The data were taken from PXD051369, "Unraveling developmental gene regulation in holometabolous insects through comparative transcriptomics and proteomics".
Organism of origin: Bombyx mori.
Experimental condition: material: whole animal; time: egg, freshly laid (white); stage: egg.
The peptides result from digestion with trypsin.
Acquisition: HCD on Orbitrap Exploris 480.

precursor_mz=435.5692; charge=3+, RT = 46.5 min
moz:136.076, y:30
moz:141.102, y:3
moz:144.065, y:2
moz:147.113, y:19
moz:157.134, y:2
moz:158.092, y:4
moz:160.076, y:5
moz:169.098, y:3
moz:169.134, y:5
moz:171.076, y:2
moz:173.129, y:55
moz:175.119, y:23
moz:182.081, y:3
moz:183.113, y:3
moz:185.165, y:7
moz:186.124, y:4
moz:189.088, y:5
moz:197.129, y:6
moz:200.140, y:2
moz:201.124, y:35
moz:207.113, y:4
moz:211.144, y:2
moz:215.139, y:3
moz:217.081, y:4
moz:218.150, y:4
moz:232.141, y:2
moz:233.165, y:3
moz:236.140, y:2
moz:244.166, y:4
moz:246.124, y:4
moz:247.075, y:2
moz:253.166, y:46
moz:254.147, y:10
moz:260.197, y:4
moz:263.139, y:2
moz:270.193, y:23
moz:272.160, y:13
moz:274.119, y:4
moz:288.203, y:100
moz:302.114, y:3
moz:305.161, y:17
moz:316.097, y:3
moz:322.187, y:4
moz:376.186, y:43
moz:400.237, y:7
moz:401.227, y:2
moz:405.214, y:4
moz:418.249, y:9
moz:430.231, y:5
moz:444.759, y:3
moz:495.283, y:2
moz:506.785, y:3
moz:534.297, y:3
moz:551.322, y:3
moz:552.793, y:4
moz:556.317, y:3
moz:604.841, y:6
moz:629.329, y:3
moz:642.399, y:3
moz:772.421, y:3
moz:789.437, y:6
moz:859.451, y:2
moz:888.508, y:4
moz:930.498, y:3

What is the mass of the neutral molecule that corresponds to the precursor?
1303.686 Da, where the mass equals 3 times (m/z − 1.00728).

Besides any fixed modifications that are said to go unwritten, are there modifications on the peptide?
Negative.

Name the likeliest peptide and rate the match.
SIDTVNRPGFAK, probability 0.99

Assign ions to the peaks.
y1: 147.113
a2: 173.129
y3²⁺: 183.113
y2-H2O: 200.140
b2: 201.124
y2: 218.150
y4-NH3: 405.214
y8²⁺: 444.759
y9²⁺: 495.283
y10²⁺: 552.793
y7: 789.437
y8: 888.508

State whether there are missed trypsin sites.
No, none.

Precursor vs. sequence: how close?
Calculation gives m/z 435.5701, hence an error of -2.0 ppm.

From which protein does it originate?
Ferritin (Q06FJ5), residues 67 to 78 (other genes whose proteins hold it: 1).